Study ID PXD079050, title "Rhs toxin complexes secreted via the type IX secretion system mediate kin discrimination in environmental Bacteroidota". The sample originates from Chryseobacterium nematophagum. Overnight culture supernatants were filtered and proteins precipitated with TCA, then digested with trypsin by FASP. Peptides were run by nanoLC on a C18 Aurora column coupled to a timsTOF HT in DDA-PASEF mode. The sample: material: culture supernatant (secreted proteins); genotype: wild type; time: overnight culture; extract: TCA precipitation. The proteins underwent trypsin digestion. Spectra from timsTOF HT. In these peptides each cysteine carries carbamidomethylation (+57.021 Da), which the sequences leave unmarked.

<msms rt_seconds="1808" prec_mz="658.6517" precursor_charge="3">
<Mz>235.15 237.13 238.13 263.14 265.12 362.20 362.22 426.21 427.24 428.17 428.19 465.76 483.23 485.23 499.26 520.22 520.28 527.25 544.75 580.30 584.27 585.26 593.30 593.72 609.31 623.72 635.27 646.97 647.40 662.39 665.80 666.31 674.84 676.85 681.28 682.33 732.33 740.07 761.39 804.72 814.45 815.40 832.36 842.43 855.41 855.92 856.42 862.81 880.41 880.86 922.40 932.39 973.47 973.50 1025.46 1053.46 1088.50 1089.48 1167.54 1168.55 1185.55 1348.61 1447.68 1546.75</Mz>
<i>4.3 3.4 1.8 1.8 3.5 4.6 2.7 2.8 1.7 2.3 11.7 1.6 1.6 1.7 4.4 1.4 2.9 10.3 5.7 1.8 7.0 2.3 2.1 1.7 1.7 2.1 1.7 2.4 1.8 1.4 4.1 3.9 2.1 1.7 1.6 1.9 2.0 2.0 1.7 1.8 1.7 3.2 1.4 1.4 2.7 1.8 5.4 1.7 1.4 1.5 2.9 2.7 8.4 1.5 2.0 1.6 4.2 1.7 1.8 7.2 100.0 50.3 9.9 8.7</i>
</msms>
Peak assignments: 235.15 = YV-28 internal, 237.13 = a2, 263.14 = YV internal, 265.12 = b2, 362.20 = YVV internal, 426.21 = YYV internal, 428.19 = b3, 499.26 = a4, 520.28 = y5, 527.25 = b4, 544.75 = y11^2, 584.27 = y12-18^2, 665.80 = y13-18^2, 815.40 = y8, 855.41 = y16^2, 973.47 = y10, 1088.50 = y11, 1167.54 = y12-18, 1185.55 = y12, 1348.61 = y13, 1447.68 = y14, 1546.75 = y15
Leading candidate: TYYVVYPN[Deamidated]GTTGHSTNAK, high, 99%
PTMs: deamidation on N8; Elemental formula: C88H128N22O30; Precursor mass error: +8.4 ppm; Bonds covered: 9 of 17; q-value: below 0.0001; Measured neutral mass: 1972.933 Da; Order not fixed by the main ion series: T1-Y2, G9-T10, T11-H13, S14-K18